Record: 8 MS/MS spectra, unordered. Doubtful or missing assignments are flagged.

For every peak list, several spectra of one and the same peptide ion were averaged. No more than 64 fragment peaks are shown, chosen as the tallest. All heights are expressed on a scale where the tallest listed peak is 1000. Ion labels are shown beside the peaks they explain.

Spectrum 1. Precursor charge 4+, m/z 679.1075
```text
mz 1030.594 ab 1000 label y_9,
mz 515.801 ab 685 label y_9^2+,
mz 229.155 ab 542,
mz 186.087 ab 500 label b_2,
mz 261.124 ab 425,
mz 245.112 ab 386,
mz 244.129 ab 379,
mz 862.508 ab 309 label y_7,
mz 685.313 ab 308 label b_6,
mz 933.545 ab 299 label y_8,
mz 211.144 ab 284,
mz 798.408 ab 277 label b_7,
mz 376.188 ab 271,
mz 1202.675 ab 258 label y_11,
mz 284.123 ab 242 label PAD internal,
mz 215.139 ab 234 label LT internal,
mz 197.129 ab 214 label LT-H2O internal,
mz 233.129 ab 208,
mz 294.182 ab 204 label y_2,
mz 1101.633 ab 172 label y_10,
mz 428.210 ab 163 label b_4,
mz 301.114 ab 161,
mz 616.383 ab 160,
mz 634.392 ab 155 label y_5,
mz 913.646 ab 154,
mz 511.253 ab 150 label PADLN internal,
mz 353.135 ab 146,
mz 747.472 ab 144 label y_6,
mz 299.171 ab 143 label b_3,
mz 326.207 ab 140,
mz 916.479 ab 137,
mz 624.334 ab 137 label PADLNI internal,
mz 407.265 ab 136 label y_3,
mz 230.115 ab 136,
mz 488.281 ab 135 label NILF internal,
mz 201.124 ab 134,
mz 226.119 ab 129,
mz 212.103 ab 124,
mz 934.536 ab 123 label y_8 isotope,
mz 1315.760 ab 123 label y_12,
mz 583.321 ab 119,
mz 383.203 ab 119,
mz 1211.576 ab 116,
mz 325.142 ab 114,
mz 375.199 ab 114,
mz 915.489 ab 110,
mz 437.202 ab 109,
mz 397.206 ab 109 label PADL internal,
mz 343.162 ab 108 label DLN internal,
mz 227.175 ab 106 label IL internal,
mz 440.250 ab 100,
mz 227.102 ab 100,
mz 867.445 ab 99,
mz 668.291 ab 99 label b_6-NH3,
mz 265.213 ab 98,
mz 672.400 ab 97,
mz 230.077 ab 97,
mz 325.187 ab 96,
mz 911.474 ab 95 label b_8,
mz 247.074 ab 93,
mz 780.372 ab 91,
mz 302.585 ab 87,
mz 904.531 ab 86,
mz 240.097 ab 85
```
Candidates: {"GQLEQEILDN[+0.9840]AWLTAPADLNILFK": "99%"}
Molecular formula: C124H193N29O39
Calculated mass: 2712.4010 Da
Organism: Escherichia coli

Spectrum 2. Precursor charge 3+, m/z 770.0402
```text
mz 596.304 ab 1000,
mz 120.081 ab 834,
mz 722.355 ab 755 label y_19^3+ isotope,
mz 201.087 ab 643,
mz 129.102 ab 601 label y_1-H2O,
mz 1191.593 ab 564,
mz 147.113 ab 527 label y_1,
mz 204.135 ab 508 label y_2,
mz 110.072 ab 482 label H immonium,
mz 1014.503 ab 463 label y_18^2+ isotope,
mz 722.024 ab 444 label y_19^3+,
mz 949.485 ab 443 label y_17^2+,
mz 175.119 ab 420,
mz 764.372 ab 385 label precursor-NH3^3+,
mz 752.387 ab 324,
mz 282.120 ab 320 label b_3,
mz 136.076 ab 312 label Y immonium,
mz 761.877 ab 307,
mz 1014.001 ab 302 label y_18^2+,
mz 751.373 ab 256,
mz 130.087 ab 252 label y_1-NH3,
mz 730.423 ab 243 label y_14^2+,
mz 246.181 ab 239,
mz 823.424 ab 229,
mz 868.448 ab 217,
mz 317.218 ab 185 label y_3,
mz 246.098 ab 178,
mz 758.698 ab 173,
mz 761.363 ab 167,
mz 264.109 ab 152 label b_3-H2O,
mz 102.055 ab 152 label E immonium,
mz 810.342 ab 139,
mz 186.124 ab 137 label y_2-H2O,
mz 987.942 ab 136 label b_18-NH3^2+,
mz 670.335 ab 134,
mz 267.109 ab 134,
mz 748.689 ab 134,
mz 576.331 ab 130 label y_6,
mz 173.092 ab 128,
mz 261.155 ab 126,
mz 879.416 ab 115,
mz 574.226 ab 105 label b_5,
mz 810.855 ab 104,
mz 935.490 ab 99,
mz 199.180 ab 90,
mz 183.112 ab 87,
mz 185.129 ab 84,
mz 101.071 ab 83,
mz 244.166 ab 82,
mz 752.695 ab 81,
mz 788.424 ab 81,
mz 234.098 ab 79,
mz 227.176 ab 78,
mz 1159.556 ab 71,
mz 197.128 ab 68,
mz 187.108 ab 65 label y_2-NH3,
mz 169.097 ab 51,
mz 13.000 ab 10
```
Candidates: {"GSHEYC[+57.0215]DVMGRVDIITGTLGK": "90%"}
Molecular formula: C97H158N28O33S2
Calculated mass: 2307.0988 Da
Organism: Escherichia coli

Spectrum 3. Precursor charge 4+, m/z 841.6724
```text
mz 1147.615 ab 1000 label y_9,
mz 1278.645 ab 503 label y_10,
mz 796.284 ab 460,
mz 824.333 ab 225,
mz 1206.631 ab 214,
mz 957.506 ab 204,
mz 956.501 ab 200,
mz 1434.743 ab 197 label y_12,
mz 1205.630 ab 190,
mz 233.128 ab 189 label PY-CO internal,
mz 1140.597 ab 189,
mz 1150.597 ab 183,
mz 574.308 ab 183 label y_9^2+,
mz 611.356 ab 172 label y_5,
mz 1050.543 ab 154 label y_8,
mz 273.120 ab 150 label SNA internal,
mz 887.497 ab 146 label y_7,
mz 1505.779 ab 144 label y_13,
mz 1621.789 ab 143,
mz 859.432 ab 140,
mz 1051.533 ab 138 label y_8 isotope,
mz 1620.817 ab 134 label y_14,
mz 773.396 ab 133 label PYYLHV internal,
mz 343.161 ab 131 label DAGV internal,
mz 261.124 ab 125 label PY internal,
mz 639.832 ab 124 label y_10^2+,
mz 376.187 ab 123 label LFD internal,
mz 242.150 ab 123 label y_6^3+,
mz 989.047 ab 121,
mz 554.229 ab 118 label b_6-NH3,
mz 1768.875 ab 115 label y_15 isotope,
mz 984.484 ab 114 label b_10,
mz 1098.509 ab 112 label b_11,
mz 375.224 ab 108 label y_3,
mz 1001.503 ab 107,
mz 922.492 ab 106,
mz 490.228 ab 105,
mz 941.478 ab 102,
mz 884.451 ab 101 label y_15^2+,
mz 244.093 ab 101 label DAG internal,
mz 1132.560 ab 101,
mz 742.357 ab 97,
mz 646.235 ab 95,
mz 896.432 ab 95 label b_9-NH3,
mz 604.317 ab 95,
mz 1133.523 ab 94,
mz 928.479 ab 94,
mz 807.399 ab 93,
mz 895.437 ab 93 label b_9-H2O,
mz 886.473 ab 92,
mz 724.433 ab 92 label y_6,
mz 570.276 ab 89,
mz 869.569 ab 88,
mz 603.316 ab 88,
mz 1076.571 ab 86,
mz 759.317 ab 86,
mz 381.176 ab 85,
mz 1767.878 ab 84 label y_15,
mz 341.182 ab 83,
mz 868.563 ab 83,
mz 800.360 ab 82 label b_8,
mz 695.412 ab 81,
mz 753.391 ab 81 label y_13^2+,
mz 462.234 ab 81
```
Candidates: {"GVNDNAQTLANLSNALFDAGVMPYYLHVLDK": "90%"}
Molecular formula: C150H231N39O47S
Calculated mass: 3362.6605 Da

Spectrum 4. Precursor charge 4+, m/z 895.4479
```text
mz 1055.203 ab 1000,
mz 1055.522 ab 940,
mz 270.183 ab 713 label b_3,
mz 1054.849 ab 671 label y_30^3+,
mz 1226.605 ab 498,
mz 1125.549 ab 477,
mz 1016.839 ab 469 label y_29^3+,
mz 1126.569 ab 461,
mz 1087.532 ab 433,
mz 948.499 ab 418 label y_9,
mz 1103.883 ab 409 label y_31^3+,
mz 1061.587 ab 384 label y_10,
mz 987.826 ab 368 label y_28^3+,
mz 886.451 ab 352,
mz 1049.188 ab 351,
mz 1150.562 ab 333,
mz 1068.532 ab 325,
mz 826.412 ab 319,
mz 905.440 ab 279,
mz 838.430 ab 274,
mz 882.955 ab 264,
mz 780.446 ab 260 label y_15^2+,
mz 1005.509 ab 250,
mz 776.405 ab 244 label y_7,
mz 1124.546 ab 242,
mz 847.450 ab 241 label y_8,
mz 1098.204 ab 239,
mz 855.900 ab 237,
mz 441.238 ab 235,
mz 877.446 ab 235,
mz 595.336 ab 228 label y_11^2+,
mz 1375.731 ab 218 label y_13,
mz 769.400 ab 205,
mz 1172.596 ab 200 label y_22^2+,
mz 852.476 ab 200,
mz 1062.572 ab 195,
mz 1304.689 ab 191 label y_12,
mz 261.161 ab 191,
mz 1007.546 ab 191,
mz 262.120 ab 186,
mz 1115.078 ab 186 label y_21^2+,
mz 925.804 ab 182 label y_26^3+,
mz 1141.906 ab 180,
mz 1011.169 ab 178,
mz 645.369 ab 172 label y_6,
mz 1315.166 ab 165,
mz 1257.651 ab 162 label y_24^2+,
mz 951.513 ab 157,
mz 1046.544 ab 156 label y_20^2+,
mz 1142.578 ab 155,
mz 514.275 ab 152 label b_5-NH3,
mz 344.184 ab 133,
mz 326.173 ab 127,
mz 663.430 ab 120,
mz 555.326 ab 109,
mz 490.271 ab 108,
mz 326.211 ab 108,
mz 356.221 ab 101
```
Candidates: {"GVLFNSGEFNGLDHEAAFNAIADKLTAMGVGERK": "99%"}
Molecular formula: C157H244N44O50S
Calculated mass: 3577.7624 Da
Organism: Escherichia coli

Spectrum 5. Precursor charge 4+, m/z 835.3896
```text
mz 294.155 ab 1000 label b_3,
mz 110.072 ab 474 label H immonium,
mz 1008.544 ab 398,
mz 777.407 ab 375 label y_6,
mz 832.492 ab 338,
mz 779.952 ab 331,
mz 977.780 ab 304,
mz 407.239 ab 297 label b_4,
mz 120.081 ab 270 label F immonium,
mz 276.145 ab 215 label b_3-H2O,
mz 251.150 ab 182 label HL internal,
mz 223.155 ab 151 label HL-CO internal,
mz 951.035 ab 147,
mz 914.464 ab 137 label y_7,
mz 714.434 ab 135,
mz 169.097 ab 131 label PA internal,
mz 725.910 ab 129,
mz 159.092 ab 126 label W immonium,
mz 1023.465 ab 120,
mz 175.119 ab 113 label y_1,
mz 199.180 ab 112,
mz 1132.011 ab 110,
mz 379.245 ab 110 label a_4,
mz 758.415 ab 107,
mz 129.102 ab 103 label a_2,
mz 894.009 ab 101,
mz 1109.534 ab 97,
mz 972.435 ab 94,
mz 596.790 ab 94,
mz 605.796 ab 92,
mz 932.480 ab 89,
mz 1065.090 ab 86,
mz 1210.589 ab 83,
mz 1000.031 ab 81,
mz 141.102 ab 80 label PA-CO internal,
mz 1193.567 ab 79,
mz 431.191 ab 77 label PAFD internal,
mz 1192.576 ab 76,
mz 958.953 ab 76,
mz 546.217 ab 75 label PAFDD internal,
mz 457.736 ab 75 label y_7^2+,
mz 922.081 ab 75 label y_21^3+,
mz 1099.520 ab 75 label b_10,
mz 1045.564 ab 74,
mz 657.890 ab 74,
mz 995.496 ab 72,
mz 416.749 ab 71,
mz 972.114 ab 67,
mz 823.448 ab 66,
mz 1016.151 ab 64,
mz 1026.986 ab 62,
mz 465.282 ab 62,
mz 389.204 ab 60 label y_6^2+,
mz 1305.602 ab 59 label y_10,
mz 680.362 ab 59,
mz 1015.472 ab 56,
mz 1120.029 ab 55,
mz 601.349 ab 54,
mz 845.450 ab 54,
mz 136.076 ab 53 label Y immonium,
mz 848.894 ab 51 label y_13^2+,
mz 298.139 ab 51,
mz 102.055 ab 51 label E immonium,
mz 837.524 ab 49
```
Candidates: {"GVHLPAFDDFWNN[+0.9840]KEYVEFDHPQMFVR": "50%", "GVHLPAFDDFWN[+0.9840]NKEYVEFDHPQMFVR": "40%"}
Organism: Escherichia coli

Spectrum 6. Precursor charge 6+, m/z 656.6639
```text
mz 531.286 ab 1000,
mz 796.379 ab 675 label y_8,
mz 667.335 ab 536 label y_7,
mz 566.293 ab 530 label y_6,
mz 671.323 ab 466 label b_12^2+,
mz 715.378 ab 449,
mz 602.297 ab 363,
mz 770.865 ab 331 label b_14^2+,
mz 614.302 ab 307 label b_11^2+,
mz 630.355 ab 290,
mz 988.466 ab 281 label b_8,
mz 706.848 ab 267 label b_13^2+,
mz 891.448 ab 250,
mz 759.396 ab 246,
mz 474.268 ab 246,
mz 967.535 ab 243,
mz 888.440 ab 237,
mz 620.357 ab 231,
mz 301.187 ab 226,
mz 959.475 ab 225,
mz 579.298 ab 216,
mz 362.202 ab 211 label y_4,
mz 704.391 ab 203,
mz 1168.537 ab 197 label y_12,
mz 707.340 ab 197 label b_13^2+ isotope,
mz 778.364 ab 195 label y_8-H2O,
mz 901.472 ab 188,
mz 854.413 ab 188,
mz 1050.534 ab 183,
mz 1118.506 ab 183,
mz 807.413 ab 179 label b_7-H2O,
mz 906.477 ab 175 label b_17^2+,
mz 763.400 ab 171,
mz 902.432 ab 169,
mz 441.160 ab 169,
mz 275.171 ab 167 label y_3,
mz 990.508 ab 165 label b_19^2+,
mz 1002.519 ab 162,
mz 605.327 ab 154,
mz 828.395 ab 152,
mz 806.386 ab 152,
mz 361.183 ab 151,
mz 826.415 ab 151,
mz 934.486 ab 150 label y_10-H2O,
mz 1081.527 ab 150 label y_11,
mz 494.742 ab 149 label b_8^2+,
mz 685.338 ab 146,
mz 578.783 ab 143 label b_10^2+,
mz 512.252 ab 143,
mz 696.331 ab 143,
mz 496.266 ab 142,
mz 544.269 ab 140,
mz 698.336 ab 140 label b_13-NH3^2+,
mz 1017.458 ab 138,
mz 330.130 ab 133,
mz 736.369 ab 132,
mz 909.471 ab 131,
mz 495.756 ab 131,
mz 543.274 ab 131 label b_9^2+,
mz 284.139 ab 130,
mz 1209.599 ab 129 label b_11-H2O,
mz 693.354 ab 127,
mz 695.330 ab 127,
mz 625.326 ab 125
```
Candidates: {"HAHLTHQYPAANAQVTAAPQAITLNFSEGVETGFSGAK": "90%"}
Molecular formula: C174H264N50O55
Calculated mass: 3933.9398 Da
Organism: Escherichia coli

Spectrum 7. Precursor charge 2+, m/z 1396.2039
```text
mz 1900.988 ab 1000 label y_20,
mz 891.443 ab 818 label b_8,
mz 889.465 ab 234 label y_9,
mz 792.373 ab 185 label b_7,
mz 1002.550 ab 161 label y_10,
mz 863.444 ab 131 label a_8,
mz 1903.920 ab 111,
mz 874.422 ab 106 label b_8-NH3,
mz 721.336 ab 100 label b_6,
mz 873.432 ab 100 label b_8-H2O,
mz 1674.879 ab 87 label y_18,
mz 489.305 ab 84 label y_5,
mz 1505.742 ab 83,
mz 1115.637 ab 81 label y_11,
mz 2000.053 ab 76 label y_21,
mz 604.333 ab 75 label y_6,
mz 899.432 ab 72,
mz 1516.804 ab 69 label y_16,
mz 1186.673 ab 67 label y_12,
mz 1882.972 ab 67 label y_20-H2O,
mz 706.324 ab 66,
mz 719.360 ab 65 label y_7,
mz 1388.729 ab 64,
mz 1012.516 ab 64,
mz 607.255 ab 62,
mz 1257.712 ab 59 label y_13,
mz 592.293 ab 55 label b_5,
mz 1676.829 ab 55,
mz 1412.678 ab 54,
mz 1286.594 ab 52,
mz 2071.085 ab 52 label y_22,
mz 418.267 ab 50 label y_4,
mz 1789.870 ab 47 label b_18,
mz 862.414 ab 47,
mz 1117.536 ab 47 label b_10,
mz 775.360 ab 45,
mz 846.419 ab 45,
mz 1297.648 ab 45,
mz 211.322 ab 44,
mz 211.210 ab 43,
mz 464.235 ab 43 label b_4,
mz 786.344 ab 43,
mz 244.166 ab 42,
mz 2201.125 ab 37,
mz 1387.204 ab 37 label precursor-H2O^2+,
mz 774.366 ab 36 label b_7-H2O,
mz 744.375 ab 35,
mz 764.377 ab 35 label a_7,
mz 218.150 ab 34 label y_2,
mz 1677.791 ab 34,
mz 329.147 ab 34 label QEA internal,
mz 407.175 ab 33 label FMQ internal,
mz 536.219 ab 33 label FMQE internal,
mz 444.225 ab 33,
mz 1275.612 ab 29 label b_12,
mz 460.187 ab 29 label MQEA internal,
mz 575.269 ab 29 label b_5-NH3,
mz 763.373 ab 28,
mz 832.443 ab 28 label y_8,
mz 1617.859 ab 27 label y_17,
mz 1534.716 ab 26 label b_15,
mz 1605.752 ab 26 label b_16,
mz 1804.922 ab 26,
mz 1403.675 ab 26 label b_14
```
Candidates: {"GKFMQEAVPEGTGAMAAIIGLDDASIAK": "99%"}
Molecular formula: C121H199N31O40S2
Calculated mass: 2790.3932 Da
Organism: Escherichia coli

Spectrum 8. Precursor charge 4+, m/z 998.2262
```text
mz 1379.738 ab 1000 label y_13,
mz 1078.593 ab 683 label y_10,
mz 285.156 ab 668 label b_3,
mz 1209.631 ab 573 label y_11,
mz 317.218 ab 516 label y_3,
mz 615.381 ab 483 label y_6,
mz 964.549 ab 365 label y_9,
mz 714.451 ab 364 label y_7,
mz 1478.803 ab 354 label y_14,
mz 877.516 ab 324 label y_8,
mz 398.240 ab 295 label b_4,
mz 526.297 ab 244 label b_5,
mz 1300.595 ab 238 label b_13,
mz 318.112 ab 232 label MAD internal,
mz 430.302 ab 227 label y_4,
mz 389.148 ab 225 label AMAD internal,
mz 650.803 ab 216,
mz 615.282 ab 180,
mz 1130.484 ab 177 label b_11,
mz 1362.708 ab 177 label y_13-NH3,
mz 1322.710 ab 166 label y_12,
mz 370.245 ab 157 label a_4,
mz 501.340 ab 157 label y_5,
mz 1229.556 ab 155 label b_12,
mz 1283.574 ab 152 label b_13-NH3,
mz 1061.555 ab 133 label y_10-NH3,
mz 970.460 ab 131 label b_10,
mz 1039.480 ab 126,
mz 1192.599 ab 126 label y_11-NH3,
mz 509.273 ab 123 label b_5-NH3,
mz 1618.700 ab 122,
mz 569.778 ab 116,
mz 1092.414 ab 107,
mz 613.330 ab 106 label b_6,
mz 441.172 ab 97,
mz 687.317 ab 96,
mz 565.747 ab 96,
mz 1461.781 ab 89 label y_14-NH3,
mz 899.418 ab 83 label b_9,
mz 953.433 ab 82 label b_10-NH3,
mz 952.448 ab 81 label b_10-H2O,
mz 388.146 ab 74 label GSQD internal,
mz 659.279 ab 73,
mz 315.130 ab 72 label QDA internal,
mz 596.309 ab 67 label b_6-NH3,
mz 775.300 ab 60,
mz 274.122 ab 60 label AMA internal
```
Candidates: {"GINLQSGNDAC[+57.0215]VAMADFAAGSQDAFVGLMNSYVNALGLK": "99%"}
Molecular formula: C171H269N47O57S3
Calculated mass: 3988.8758 Da
Organism: Escherichia coli

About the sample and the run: The sample analysed here came from Escherichia coli. Ions fragmented via HCD.